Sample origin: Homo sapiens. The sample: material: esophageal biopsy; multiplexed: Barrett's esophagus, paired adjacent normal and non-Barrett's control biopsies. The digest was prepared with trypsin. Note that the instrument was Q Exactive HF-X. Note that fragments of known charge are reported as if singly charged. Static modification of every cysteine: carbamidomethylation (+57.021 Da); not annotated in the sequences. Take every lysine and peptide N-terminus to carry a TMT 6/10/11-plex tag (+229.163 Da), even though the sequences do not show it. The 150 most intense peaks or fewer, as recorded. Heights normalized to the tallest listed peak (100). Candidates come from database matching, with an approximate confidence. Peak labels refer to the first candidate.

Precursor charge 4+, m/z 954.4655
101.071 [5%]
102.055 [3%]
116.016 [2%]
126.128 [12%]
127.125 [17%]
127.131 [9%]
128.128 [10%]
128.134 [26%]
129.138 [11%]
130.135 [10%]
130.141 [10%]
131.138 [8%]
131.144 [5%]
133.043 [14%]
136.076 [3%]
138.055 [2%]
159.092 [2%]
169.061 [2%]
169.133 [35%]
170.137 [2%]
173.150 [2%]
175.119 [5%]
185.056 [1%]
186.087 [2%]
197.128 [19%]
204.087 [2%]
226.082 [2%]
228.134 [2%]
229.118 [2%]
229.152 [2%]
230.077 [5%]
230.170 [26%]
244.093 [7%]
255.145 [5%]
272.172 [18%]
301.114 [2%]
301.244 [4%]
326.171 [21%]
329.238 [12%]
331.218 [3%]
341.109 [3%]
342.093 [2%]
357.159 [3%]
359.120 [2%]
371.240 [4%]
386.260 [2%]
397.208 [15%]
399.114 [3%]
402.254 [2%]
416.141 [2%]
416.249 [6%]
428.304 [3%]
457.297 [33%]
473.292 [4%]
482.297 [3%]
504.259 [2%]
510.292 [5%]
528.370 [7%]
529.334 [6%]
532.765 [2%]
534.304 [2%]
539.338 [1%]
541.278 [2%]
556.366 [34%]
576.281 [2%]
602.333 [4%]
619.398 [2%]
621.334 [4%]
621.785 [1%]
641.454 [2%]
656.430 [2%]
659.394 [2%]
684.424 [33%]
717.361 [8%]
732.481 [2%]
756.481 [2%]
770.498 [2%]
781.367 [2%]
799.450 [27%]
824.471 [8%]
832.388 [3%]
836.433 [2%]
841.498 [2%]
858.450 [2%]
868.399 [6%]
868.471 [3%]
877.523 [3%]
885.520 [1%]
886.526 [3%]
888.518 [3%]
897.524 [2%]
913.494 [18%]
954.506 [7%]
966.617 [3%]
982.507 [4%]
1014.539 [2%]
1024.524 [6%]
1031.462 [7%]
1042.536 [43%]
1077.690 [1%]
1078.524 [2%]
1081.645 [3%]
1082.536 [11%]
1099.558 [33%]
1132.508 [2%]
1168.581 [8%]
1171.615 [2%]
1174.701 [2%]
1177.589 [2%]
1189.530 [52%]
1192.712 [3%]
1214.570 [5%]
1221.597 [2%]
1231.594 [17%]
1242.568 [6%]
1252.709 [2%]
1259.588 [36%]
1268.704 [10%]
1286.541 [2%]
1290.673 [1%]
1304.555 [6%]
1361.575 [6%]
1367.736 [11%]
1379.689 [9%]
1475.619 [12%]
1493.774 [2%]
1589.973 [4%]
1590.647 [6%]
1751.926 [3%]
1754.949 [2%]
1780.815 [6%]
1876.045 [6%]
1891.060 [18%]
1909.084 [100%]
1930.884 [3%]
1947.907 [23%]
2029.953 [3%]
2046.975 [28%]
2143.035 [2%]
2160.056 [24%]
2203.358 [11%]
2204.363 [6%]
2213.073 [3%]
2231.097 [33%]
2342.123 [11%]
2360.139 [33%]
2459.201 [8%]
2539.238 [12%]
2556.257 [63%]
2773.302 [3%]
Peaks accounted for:
y1 +R: 175.119
y2 +P: 272.172
y3 +V: 371.240
y4 +Y: 534.304
y5 +S: 621.334
y6 +C: 781.367
y7 +S: 868.399
y8 +Y: 1031.462
y9 +T: 1132.508
y10 +G: 1189.530
y11 +N(deam): 1304.555
y12 +G: 1361.575
y13 +N: 1475.619
y14 +D: 1590.647
y15 +K: 1947.907
y16 +V: 2046.975
y17 +L: 2160.056
y18 +A: 2231.097
y19 +E: 2360.139
y20 +V: 2459.201
y21 +P: 2556.257
y23 +GC: 2773.302
b1 +V: 329.238
b2 +Q: 457.297
b3 +V: 556.366
b4 +Q: 684.424
b5 +D: 799.450
b6 +N: 913.494
b7 +E: 1042.536
b8 +G: 1099.558
b9 +C: 1259.588
y2-NH3: 255.145
y11-H2O: 1286.541
y15-NH3: 1930.884
y16-NH3: 2029.953
y17-NH3: 2143.035
y18-H2O: 2213.073
y19-H2O: 2342.123
y20-NH3 2+: 1221.597
y21-NH3: 2539.238
b3-NH3: 539.338
b7-H2O: 1024.524
b8-NH3: 1082.536
b9-NH3: 1242.568
a1: 301.244
a3: 528.370
a4: 656.430
a7: 1014.539
a9: 1231.594
internal PV-CO: 169.133
internal PV: 197.128
internal QV: 228.134
internal VE: 229.118
internal DN: 230.077
internal QD: 244.093
internal NEG: 301.114
internal PVE: 326.171
internal DNE-H2O: 341.109
internal CPV: 357.159
internal DNE: 359.120
internal PVEA: 397.208
internal DNEG: 416.141
internal KD: 473.292
internal PVEAL: 510.292
internal ALVK: 641.454
immonium Q: 101.071
immonium E: 102.055
immonium C(cam): 133.043
immonium Y: 136.076
intact tag: 230.170
reporter: 126.128
reporter: 127.125
reporter: 127.131
reporter: 128.128
reporter: 128.134
reporter: 129.138
reporter: 130.135
reporter: 130.141
reporter: 131.138
reporter: 131.144
internal PV-CO M+1: 170.137
Candidates:
  VQVQDNEGCPVEALVKDNGN(deam)GTYSCSYVPR, probability 0.99
Formula: C156[13C]8H258N42[15N]2O56S2; Monoisotopic mass: 3813.8344 Da; Precursor error: -0.4 ppm; Bonds covered: 29 of 29; Source protein: Filamin-A (FLNA, P21333); Residues: 709-738; Residues the ladder does not order: none